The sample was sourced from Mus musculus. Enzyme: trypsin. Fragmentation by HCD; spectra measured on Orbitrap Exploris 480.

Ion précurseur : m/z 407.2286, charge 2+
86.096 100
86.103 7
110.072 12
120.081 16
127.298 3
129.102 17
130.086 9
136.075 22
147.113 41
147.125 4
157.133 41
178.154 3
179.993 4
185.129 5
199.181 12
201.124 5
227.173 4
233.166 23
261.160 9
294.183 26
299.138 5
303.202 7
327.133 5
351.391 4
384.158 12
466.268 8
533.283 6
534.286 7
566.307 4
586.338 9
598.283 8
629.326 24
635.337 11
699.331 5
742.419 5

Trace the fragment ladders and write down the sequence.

A neutral mass of 812.443 Da follows from the precursor at m/z 407.2286 with charge 2+.

The y-ion series, read from the C-terminus, with a start of 19.018 (water plus a proton):
y1 147.113: +128.095 = K
y? 303.202: +156.089 = a mass that would fit R, or G + V
y? 466.268: +163.066 = Y
y? 629.326: +163.058 = Y
y? 742.419: +113.093 = L/I
The gap from the last y ion to the whole peptide (MH+) is 71.03, which corresponds to A

Combined: ALYY[156.089]K. These steps give only the mass of each gap. L stands for leucine or isoleucine, which have the same mass.

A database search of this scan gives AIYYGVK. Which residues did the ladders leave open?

GV accounts for the 156.089 gap (calc. 156.090).
Its calculated mass is 812.443 Da, and the precursor gives 812.443.

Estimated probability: 0.99
Peak identities:
86.096  L/I immonium
129.102  y1-H2O
130.086  y1-NH3
136.075  Y immonium
147.113  y1
157.133  a2
185.129  b2
299.138  int(YY-CO)
303.202  y3
327.133  int(YY)
384.158  int(YYG)
466.268  y4
629.326  y5
742.419  y6